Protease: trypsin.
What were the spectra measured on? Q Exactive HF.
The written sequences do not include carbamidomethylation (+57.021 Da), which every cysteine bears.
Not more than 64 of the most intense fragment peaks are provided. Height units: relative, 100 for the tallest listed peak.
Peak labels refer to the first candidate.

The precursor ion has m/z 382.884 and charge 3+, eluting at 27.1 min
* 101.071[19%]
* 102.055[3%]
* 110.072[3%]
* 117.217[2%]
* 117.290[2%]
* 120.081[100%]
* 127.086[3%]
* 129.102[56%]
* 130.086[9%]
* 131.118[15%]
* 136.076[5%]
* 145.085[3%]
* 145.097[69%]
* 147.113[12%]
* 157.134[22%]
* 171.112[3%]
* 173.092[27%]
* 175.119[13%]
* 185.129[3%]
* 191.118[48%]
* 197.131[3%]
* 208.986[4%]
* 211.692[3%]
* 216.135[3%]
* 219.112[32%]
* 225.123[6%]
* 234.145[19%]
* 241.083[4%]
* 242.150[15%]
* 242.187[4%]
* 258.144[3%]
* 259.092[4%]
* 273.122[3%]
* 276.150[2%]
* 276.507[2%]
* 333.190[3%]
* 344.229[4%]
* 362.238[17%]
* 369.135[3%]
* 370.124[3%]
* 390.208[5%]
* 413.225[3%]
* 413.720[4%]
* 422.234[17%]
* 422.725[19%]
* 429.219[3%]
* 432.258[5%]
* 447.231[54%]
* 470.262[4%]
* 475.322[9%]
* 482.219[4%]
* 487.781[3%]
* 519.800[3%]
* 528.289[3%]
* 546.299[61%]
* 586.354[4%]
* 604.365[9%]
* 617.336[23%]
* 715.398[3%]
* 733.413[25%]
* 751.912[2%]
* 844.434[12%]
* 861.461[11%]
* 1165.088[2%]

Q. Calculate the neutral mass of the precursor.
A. Mass (neutral) 1145.630 Da, computed as (m/z − 1.00728) × 3.

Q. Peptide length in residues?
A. Residues: 10.

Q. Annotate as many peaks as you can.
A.
101.071	immonium Q
102.055	immonium E
129.102	y1-H2O
130.086	y1-NH3
145.097	a2
147.113	y1
173.092	b2
216.135	y2-H2O
234.145	y2
344.229	y3-H2O
362.238	y3
422.234	y7-H2O++
422.725	y7-NH3++
475.322	y4
487.781	y8++
586.354	y5-H2O
604.365	y5
715.398	y6-H2O
733.413	y6
844.434	y7-NH3
861.461	y7

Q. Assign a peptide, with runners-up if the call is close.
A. TALQEEIKSK
How sure: very strong

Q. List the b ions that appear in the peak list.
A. b2.

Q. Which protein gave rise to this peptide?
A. Ras GTPase-activating-like protein IQGAP1 (IQGAP1, P46940), residues 1028 to 1037 (not unique: other genes encoding it, 1).